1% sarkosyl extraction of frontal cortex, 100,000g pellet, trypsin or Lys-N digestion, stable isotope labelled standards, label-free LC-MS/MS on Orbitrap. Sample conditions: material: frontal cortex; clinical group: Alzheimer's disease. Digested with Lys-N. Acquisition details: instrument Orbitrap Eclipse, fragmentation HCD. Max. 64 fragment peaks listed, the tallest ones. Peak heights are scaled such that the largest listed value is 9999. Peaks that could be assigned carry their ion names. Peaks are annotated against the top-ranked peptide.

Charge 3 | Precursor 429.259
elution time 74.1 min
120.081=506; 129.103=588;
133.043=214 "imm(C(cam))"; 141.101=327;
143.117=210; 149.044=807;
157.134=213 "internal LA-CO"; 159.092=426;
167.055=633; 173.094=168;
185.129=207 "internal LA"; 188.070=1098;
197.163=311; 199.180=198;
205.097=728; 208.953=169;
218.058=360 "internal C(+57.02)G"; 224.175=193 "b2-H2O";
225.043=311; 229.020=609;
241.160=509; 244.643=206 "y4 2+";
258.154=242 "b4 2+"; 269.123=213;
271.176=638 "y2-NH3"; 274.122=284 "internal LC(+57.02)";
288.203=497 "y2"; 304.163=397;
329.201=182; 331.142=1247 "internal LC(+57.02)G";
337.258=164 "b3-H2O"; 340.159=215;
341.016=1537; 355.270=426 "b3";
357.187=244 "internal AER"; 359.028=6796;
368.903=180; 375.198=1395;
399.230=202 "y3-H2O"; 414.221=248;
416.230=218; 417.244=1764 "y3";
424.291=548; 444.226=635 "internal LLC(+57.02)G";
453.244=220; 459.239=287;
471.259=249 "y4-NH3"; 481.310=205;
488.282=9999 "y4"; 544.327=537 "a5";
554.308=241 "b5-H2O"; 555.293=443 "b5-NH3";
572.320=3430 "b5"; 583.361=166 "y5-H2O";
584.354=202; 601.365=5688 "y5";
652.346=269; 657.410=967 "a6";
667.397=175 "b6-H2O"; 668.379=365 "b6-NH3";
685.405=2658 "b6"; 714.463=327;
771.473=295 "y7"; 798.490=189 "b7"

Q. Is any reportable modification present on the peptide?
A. Yes, the peptide has carbamidomethylation on C4.

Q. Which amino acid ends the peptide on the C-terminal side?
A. L/I, leucine or isoleucine.

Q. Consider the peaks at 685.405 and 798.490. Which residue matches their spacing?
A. Between the peaks lies a gap of 113.085, matching leucine or isoleucine (L/I), for which the residue mass is 113.084.

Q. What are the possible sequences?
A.
#1 KLLC(+57.02)GLLAERL (99%)

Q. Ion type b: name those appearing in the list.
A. b3, b4, b5, b6 and b7.

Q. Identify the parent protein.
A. Macrophage migration inhibitory factor (MIF, P14174), residues 78 to 88.

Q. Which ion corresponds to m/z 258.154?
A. Ion b4 2+ is the peak at m/z 258.154: the first 4 residues (KLLC), charge 2+.

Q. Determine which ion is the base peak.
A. The ion y4 accounts for m/z 488.282: the last 4 residues (AERL), charge 1+.